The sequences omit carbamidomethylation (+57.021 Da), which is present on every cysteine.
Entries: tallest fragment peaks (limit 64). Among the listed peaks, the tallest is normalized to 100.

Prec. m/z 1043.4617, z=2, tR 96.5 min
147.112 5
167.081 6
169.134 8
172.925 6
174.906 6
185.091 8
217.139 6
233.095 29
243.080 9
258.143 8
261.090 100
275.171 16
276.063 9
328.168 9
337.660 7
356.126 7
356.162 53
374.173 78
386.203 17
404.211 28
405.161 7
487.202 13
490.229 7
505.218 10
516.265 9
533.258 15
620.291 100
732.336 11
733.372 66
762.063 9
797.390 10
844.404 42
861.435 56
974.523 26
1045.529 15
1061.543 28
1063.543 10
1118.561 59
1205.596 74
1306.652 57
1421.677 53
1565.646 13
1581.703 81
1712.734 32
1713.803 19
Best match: EMLMCDTSGSIQLSEEQK
Certainty: 99%
Molecular formula: C83H140N22O34S3
Error: +1.2 ppm
Cleavages seen: 16 of 17
Protein match: Rac GTPase-activating protein 1 (RACGAP1, Q9H0H5)
Species: Homo sapiens
Order not shown by the fragments: E1-M2
Fragment ions: 147.112 (y1); 233.095 (a2); 243.080 (b2-H2O); 258.143 (y2-NH3); 261.090 (b2); 275.171 (y2); 276.063 (int(CD)); 356.162 (b3-H2O); 374.173 (b3); 386.203 (y3-H2O); 404.211 (y3); 405.161 (int(LMC)); 487.202 (b4-H2O); 505.218 (b4); 533.258 (y4); 620.291 (y5); 733.372 (y6); 844.404 (y7-NH3); 861.435 (y7); 974.523 (y8); 1061.543 (y9); 1118.561 (y10); 1205.596 (y11); 1306.652 (y12); 1421.677 (y13); 1581.703 (y14); 1712.734 (y15)

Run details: Sample species: Homo sapiens. Recorded for this sample: strain: K562; treatment: none (nuclear proteome); extract: nuclear extract, FASP digest; method: label-free, SAX fractionation; fraction: SAX pH 5. Enzyme used for proteolysis: trypsin. The fragments were produced by HCD.